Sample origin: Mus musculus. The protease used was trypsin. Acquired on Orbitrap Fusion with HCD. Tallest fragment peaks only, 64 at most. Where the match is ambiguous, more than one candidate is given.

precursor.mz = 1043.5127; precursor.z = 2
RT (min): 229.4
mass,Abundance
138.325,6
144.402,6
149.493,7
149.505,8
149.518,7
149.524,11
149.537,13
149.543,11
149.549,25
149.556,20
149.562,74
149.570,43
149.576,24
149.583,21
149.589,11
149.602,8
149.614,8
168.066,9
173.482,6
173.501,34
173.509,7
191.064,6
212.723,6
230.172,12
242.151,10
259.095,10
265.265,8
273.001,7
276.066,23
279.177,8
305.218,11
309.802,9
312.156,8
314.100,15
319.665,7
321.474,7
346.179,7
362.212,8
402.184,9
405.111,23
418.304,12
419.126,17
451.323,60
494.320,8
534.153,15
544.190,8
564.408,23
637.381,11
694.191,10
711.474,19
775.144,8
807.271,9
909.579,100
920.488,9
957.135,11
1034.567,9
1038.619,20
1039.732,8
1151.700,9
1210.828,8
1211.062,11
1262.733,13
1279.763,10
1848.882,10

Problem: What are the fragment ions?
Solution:
y1 +K[TMTpro]	451.323
y2 +I	564.408
y3 +F	711.474
y5 +PT	909.579
y6 +E	1038.619
y7 +L	1151.700
y8 +Q	1279.763
b2 +DC[Carbamidomethyl]	276.066
b3 +E	405.111
b4 +E	534.153
b5 +C[Carbamidomethyl]	694.191
b6 +I	807.271
y8-NH3	1262.733
internal PTF	346.179
internal TFI	362.212
internal C[Carbamidomethyl]IQ	402.184
internal C[Carbamidomethyl]EE	419.126
tag ion	305.218

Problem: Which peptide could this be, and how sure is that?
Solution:
1. DC[Carbamidomethyl]EEC[Carbamidomethyl]IQLEPTFIK[TMTpro] | confident, 99%

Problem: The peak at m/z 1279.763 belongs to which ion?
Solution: Ion: y8. m/z: 1279.763. Corresponds to the last 8 residues (QLEPTFIK), charge 1+.